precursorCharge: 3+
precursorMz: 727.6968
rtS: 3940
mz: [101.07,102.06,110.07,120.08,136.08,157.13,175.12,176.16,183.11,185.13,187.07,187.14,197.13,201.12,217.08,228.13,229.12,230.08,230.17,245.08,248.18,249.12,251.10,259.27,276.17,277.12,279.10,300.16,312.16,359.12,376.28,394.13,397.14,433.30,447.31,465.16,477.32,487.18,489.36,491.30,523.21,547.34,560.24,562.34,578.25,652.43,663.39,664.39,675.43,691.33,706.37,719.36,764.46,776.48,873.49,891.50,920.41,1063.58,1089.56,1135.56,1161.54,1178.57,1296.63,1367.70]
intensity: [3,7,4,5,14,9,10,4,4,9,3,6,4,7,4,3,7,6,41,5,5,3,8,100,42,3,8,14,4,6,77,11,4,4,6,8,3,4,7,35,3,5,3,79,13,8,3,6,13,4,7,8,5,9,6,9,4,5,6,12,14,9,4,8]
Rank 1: LADYDINDEQLDTIADK[+229.1629] [firm, 99%]
Modifications: a TMT 6/10/11-plex tag on K17
Calculated monoisotopic mass: 2180.0688 Da
Precursor error: -0.1 ppm
Share of listed intensity explained: 50%
Bonds covered: 11 of 16
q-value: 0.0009
From protein: Probable NADH-dependent butanol dehydrogenase 1 (yugJ, O05239)
Organism: Bacillus subtilis
Order not fixed by the main ion series: L1-A2, Y4-D5, N7-D8, E9-L11
Peak annotations:
mz,ion
101.07,imm Q
102.06,imm E
136.08,imm Y
157.13,a2
185.13,b2
230.17,intact tag
300.16,b3
359.12,internal NDE
376.28,y1
394.13,internal DYD
465.16,internal ADYD
487.18,internal NDEQ
491.30,y2
560.24,b5-18
562.34,y3
578.25,b5
675.43,y4
691.33,b6
776.48,y5
873.49,y6-18
891.50,y6
920.41,b8

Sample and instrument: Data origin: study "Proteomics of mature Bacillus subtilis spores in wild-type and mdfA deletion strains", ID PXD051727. Derived from Bacillus subtilis PY79. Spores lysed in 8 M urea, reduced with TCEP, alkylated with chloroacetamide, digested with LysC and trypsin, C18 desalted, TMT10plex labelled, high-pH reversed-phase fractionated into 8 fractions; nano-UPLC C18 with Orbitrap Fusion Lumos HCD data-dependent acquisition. Sample conditions: strain: PY79; material: mature spores; extract: high pH reversed-phase peptide fraction; fraction: 1. Peptides were produced with trypsin as the protease.